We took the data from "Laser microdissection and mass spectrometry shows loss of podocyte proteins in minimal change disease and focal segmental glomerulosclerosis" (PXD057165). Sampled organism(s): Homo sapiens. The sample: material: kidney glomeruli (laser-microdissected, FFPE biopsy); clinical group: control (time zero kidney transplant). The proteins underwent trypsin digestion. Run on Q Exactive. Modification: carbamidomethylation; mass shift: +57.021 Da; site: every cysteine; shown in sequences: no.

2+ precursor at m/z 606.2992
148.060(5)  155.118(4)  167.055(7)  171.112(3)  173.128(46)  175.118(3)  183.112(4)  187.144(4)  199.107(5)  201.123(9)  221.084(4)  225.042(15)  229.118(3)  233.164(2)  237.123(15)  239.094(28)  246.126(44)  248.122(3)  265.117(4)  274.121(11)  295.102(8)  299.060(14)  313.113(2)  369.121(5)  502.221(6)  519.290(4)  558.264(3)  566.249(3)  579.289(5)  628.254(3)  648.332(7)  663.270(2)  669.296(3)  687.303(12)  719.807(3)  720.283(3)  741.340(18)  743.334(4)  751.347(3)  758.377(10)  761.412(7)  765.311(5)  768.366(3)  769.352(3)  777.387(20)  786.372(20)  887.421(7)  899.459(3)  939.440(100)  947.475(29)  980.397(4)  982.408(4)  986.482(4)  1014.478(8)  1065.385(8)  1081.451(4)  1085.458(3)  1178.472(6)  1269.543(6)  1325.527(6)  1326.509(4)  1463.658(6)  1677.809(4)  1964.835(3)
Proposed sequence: TYGEIEGTVSR, probability 0.90
Formula: C51H82N14O20 | Mass error: +0.7 ppm | Bond coverage: 5 of 10 | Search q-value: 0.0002 | Protein: ALS2 C-terminal-like protein (ALS2CL, Q60I27) | Residues: 860-870 | Taxon: Homo sapiens | Precursor neutral mass: 1210.584 Da
Fragment annotation: 175.118 -> y1+; 519.290 -> y5+; 648.332 -> y6+; 761.412 -> y7+; 947.475 -> y9+; 265.117 -> b2+; 237.123 -> a2+